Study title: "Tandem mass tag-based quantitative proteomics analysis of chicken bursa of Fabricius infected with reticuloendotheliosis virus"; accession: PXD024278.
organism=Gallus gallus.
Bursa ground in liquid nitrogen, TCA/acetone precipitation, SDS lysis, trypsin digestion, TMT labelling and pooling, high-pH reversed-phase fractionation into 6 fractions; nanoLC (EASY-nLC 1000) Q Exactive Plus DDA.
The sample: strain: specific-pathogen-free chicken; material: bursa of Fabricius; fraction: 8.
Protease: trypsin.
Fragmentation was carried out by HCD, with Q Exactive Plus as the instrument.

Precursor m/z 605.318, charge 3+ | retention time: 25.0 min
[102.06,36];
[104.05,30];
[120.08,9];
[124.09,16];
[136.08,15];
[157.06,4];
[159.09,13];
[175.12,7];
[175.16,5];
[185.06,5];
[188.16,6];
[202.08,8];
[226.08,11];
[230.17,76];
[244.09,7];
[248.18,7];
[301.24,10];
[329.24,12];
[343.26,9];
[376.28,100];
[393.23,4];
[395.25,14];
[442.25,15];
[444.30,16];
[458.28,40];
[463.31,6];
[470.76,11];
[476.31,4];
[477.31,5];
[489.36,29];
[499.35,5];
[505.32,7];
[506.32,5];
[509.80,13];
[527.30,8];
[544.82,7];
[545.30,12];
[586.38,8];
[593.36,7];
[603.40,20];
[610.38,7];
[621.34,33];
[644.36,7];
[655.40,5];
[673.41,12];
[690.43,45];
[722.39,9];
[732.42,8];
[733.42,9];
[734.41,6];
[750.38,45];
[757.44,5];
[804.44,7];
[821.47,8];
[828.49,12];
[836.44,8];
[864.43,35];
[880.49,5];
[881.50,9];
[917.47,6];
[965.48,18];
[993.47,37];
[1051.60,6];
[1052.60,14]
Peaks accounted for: y1 +K(tmt) 376.28, y2 +L 489.36, y3 +N 603.40, y4 +S 690.43, y5 +M 821.47, b1 +(tmt)-L 343.26, b2 +D 458.28, b3 +Y 621.34, b4 +E 750.38, b5 +N 864.43, b6 +E 993.47, y3-NH3 586.38, y4-NH3 673.41, y5-NH3 804.44, a4 722.39, a6 965.48, internal-SN 202.08, internal-EN-H2O 226.08, internal-EN 244.09, E immonium 102.06, M immonium 104.05, Y immonium 136.08, whole tag 230.17
Assignment: (tmt)-LDYENEMSNLK(tmt)
Conf.: very strong, 99%
Also possible: none in contention
Share of listed intensity explained: 65%; Cleavages seen: 10 of 10; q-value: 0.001; Species: Gallus gallus; Neutral mass: 1812.932 Da; Order taken from the database: none